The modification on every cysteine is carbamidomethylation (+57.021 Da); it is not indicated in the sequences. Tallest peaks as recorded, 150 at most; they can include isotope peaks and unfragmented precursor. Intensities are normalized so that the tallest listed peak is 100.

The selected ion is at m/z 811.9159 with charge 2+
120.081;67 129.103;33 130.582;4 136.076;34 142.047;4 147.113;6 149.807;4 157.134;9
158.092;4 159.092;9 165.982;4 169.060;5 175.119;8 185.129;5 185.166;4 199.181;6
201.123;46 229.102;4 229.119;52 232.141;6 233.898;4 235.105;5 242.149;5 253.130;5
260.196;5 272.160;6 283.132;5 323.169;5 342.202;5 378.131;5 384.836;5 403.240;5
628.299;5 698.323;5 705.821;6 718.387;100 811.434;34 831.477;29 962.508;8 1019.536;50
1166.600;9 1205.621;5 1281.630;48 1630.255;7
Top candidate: DLIDFGMIPEFIGR, confident
Monoisotopic mass: 1621.8174 Da; Precursor error: -0.1 ppm; Intensity explained: 64%; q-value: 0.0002; Protein match: ClpX-type ZB domain-containing protein (NEMVEDRAFT_v1g133, A7SV57); Position in protein: 389-402; Order not shown by the fragments: D1-L2, P9-I12
Peaks accounted for:
- imm(F), 120.081
- y1-NH3, 158.092
- y1, 175.119
- a2, 201.123
- b2, 229.119
- y2, 232.141
- b3, 342.202
- y6, 718.387
- y7, 831.477
- y8, 962.508
- y9, 1019.536
- y10, 1166.600
- y11, 1281.630

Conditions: Derived from Nematostella vectensis. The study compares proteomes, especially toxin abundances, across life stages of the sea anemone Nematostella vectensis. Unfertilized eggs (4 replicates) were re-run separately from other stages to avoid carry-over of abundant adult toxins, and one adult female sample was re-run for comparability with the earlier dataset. Proteins were cut into peptides with trypsin. MS instrument: Q Exactive. Fragment peaks have been charge-reduced to 1+ wherever their charge could be determined.